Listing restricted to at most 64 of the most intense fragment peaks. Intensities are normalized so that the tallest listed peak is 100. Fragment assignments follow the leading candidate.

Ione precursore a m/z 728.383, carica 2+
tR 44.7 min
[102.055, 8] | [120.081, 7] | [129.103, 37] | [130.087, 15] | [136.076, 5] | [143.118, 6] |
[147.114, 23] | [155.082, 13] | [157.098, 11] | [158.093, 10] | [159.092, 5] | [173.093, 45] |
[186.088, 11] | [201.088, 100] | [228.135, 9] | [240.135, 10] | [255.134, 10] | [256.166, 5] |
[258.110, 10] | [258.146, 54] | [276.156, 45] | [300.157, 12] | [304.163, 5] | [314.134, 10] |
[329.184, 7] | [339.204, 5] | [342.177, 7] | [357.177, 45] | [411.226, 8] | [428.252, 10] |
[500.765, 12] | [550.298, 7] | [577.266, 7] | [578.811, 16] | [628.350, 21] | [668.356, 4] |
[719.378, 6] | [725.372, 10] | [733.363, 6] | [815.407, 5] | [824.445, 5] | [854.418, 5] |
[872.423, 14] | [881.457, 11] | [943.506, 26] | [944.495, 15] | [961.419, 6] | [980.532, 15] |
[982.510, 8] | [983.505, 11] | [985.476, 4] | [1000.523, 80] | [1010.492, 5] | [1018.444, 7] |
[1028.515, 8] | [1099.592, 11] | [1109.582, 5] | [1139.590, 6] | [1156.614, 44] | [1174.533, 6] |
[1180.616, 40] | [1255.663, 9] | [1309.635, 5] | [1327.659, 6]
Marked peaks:
147.114  y1
276.156  y2
577.266  y4
733.363  y5
943.506  y7
1000.523  y8
500.765  y8++
1099.592  y9
550.298  y9++
1156.614  y10
578.811  y10++
628.350  y11++
201.088  b2
300.157  b3
357.177  b4
1180.616  b11
129.103  y1-H2O
130.087  y1-NH3
258.146  y2-H2O
982.510  y8-H2O
983.505  y8-NH3
1139.590  y10-NH3
173.093  a2
329.184  a4
719.378  precursor-H2O++
155.082  internal GP
157.098  internal VG
256.166  internal VGV
668.356  internal PLRWD
102.055  immonium E
159.092  immonium W
Assignment: AEVGVGPLRWDEK - near certain
Intensity explained: 73% | Backbone bonds with an ion: 9 of 12 | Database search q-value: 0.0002 | Residues whose order the peaks leave open: A1-E2, P7-L8, W10-D11

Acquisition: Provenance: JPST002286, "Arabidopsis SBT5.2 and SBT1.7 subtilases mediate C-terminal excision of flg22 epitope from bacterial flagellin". Sample details: organism: Arabidopsis thaliana; strain: Columbia; material: submerged culture medium; genotype: wild type; medium: B5 liquid medium with 1% sucrose; extract: Lys-C/trypsin digest. Digestion of the proteins employed trypsin. Recorded with HCD fragmentation (instrument: Q Exactive).